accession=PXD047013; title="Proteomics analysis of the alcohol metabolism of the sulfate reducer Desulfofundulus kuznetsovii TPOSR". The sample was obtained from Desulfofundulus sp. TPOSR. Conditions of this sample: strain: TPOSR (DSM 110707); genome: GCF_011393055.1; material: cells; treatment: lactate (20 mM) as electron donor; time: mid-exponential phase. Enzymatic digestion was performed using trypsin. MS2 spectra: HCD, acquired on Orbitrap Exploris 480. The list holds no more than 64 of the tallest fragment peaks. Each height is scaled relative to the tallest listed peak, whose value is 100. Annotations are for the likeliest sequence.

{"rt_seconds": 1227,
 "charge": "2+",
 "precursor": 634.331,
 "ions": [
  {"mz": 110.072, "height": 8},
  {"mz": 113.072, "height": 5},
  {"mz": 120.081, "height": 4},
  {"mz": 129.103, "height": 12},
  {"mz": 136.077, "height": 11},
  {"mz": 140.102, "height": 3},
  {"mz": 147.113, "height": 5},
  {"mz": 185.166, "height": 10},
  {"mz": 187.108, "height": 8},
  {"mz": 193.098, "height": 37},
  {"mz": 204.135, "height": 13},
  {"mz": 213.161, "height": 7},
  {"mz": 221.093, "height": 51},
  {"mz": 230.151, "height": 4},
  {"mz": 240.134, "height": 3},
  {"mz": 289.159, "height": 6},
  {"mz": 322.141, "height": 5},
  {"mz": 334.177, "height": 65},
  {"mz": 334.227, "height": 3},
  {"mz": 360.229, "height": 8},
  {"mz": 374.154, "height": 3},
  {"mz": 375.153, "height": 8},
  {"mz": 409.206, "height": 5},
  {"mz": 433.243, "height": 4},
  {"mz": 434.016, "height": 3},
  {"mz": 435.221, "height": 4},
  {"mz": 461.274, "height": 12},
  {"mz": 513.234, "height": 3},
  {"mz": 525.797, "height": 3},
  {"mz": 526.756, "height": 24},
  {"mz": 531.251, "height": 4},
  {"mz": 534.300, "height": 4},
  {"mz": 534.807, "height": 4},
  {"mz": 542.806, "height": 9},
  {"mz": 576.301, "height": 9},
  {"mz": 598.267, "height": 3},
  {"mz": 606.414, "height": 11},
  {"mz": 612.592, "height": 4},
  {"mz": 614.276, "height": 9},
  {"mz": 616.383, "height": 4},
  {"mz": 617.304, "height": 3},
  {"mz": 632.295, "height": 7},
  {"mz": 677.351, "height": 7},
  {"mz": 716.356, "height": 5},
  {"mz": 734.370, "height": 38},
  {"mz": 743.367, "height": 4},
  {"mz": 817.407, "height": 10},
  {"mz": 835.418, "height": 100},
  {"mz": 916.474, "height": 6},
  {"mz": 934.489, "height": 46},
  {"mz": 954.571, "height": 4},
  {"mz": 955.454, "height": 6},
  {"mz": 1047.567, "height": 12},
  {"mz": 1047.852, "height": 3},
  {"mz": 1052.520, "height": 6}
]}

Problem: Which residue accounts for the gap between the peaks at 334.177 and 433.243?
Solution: It works out to 99.066, which fits valine (V) (residue mass 99.068).

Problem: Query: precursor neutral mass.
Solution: The neutral mass is 1266.647 Da, from (m/z − 1.00728) × 2.

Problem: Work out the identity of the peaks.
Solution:
y1-18 129.103
imm. Y 136.077
y1 147.113
internal LV-28 185.166
y2-17 187.108
a2 193.098
y2 204.135
internal LV 213.161
b2 221.093
b3 334.177
y4 360.229
internal TGTD 375.153
y9-18^2+ 409.206
b4 433.243
y5 461.274
b5 534.300
y6 576.301
y7 677.351
y8-18 716.356
y8 734.370
y9-18 817.407
y9 835.418
y10-18 916.474
y10 934.489
y11 1047.567

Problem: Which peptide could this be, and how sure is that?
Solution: GYLVTGTDTGVGK
Assignment confidence: 99%